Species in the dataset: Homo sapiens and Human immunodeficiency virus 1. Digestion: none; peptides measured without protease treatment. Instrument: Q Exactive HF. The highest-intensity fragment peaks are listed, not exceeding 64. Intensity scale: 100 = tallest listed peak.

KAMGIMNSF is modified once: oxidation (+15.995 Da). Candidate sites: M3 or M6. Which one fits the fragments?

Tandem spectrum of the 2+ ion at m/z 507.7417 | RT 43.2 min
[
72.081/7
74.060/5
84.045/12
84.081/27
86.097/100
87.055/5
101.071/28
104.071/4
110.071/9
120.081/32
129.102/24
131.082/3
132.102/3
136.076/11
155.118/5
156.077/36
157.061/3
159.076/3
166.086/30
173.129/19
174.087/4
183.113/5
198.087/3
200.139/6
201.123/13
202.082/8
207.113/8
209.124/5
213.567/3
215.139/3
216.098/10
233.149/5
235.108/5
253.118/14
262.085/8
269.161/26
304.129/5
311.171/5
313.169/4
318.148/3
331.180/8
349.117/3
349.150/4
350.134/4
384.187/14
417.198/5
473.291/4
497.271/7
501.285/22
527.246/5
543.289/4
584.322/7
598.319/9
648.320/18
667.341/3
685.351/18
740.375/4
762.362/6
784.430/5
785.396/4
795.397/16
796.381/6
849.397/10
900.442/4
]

The modification must be on M6, not on M3, to fit b3 at 331.180 and b5 at 501.285. Site assignment: M6 (KAMGIM(+15.99)NSF).

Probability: 99%
Peak assignments: imm K-NH3 (84.081); imm L/I (86.097); imm N (87.055); imm F (120.081); y1 (166.086); b2-NH3 (183.113); b2 (200.139); y2-H2O (235.108); y2 (253.118); b3-H2O (313.169); int(GIM(+15.99)) (318.148); b3 (331.180); int(M(+15.99)NS) (349.117); y3-H2O (349.150); y3-NH3 (350.134); a5 (473.291); b5 (501.285); b6-CH4SO (584.322); b6 (648.320); b7 (762.362); b8-CH4SO (785.396); b8 (849.397)
Looks chimeric with: LSQSTLDIH, 2+, precursor 507.27. Ions: y1 (156.077); b2 (201.123); y2 (269.161); y3 (384.187); y4 (497.271); y5 (598.319); y6 (685.351); y8 (900.442)